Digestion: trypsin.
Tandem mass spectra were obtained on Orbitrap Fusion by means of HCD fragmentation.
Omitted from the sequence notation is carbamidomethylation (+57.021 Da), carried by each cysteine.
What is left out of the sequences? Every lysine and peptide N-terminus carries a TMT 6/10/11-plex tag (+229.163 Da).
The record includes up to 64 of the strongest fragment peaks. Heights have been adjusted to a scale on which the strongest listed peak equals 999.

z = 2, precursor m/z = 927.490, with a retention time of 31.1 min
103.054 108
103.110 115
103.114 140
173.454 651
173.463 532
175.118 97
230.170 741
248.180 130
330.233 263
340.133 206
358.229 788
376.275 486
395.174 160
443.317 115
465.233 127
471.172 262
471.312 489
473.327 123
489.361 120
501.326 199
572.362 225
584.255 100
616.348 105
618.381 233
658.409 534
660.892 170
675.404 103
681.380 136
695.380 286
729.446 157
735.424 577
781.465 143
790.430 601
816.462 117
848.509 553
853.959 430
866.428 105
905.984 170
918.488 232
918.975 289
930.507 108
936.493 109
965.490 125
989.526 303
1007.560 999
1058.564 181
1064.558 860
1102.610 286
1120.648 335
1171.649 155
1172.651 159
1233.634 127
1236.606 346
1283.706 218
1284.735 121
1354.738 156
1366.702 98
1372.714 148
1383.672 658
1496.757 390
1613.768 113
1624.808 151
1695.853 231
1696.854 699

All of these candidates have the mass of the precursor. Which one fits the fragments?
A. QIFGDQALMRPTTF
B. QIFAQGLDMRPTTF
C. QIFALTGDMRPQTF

Answer A: QIFGDQALMRPTTF.

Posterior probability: 99%
Peak assignments:
y4	465.23
y8	936.49
y9	1064.56
y11	1236.61
y12	1383.67
y13	1496.76
b1	358.23
b2	471.31
b3	618.38
b4	675.40
b5	790.43
b6	918.49
b7	989.53
b8	1102.61
b10++	695.38
b10-NH3	1372.71
a1	330.23
a2	443.32
precursor-NH3++	918.98
intact tag	230.17